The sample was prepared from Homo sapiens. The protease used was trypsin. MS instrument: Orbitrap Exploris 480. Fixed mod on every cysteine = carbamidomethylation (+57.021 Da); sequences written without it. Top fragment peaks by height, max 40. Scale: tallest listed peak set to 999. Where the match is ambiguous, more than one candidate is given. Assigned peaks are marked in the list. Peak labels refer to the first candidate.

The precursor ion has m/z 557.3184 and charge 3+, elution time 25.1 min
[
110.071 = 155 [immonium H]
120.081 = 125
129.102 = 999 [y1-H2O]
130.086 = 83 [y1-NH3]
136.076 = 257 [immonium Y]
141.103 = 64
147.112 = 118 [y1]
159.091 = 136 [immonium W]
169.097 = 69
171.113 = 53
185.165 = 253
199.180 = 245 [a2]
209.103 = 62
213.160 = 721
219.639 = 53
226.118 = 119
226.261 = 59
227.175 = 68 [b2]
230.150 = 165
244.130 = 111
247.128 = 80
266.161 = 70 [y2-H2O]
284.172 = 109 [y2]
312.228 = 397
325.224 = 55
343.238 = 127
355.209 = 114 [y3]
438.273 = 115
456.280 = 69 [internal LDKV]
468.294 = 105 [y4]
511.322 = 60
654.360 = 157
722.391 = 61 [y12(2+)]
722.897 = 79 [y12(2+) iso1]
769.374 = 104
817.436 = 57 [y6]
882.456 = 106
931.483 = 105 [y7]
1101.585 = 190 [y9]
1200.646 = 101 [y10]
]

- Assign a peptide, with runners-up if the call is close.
  * ILDKVGINYWLAHK [0.99]